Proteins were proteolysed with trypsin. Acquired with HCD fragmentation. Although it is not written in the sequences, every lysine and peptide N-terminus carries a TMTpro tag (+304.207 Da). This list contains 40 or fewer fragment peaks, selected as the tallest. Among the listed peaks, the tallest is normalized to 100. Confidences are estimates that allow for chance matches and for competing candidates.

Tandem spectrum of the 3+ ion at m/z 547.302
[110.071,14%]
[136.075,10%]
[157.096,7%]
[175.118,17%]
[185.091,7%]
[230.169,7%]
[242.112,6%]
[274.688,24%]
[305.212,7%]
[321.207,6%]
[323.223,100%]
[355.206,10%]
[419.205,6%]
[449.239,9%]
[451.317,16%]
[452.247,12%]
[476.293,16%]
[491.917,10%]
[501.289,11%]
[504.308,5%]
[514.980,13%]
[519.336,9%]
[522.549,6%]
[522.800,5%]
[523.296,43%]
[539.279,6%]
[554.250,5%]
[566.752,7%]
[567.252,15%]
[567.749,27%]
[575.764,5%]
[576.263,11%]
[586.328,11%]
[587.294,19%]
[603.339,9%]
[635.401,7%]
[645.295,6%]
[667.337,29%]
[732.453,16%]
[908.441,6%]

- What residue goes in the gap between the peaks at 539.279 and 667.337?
  The two peaks differ by 128.058; this matches glutamine (Q), residue mass 128.059.

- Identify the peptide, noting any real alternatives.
  M[Oxidation]SQPGSPSPK
Confidence: 0.99

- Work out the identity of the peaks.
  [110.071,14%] unassigned
[136.075,10%] unassigned
[157.096,7%] unassigned
[175.118,17%] unassigned
[185.091,7%] unassigned
[230.169,7%] unassigned
[242.112,6%] int. PGS
[274.688,24%] y2^2
[305.212,7%] cleaved tag
[321.207,6%] unassigned
[323.223,100%] unassigned
[355.206,10%] unassigned
[419.205,6%] unassigned
[449.239,9%] unassigned
[451.317,16%] y1
[452.247,12%] b1
[476.293,16%] unassigned
[491.917,10%] unassigned
[501.289,11%] unassigned
[504.308,5%] unassigned
[514.980,13%] unassigned
[519.336,9%] unassigned
[522.549,6%] unassigned
[522.800,5%] unassigned
[523.296,43%] unassigned
[539.279,6%] b2
[554.250,5%] unassigned
[566.752,7%] unassigned
[567.252,15%] unassigned
[567.749,27%] unassigned
[575.764,5%] unassigned
[576.263,11%] unassigned
[586.328,11%] unassigned
[587.294,19%] unassigned
[603.339,9%] b3-CH4SO
[635.401,7%] y3
[645.295,6%] unassigned
[667.337,29%] b3
[732.453,16%] y4
[908.441,6%] b6

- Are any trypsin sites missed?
  Zero missed sites.

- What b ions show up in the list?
  b1, b2, b3 and b6.